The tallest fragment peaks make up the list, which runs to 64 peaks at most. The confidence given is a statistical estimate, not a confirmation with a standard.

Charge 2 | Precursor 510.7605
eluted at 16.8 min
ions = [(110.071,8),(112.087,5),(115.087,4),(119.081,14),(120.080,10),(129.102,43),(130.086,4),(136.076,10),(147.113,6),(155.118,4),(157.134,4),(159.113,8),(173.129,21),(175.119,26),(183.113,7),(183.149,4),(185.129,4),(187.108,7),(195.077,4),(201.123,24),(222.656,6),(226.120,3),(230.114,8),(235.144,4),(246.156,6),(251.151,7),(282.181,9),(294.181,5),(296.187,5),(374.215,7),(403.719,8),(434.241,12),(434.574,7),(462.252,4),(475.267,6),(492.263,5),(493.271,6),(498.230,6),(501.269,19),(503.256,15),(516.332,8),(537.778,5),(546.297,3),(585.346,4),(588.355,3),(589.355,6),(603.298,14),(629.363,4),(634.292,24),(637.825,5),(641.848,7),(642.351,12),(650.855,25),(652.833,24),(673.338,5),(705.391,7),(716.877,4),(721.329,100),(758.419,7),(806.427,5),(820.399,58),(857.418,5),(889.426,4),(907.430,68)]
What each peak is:
mz,ion
175.119,y(1) +R
246.156,y(2) +A
374.215,y(3) +Q
503.256,y(4) +E
634.292,y(5) +M
721.329,y(6) +S
820.399,y(7) +V
907.430,y(8) +S
201.123,b(2) +IS
889.426,y(8)-H2O
183.113,b(2)-H2O
282.181,b(3)-H2O
173.129,a(2)
159.113,int(SV-CO)
187.108,int(SV)
112.087,immonium R-NH3
Possible peptides: {"ISVSMEQAR": "very high"}
PTMs: none | Formula: C41H73N13O15S | Precursor mass error: -0.5 ppm | Intensity explained: 50% | Bond coverage: 8 of 8 | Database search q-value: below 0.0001 | Neutral mass: 1019.506 Da | Residues the ladder does not order: none

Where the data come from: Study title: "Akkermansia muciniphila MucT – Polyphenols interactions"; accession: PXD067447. Species of origin: Akkermansia muciniphila ATCC BAA-835. The proteins had been digested by trypsin. The fragmentation method was HCD, and the measurements were made on Orbitrap Exploris 480.